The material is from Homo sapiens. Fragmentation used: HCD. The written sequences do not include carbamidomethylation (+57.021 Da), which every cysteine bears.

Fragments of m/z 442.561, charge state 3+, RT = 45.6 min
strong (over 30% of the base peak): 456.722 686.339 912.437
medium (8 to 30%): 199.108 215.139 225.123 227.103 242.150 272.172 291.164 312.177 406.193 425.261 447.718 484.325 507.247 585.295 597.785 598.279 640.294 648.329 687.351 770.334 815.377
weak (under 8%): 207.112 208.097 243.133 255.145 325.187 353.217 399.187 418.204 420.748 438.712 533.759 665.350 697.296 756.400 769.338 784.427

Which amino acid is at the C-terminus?
It is arginine (R).

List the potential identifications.
LQATPETCLHR [0.99]

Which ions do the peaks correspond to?
456.722 is y7++, 912.437 is y7, 686.339 is y5, 815.377 is y6, 242.150 is b2, 507.247 is y8++, 585.295 is y4, 199.108 is int(TP), 227.103 is int(PE), 598.279 is y10-NH3++, 425.261 is y3, 447.718 is y7-H2O++, 312.177 is y2, 597.785 is y10-H2O++, 225.123 is b2-NH3, 399.187 is y6-H2O++, 533.759 is y9-H2O++

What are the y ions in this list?
y2, y3, y4, y5, y6, y7 and y8.